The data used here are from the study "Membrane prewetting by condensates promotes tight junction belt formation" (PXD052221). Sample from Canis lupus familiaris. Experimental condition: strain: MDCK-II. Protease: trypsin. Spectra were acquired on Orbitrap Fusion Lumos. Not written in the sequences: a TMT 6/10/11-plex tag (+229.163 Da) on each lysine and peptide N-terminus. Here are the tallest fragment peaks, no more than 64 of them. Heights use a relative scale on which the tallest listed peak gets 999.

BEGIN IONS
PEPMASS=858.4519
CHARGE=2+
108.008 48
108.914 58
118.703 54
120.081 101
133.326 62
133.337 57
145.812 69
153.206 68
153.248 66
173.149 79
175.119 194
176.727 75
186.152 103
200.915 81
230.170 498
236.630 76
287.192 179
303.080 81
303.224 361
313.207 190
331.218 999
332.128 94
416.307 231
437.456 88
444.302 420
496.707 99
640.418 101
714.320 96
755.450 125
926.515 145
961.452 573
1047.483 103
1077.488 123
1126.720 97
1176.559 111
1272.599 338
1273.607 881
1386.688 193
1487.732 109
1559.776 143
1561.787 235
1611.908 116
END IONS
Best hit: TIPVDGNFFGYTR
Reliability: confident
Chemical formula: C77[13C]4H119N18[15N]O22; Theoretical neutral mass: 1714.8882 Da; Precursor error: +0.6 ppm; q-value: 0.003; Organism: Canis lupus; Precursor neutral mass: 1714.889 Da
Interpreted peaks: 175.12 [y1], 961.45 [y8], 1272.60 [y11], 331.22 [b1], 444.30 [b2], 640.42 [b4], 755.45 [b5], 926.52 [b7], 303.22 [a1], 416.31 [a2], 120.08 [immonium F], 230.17 [tag ion]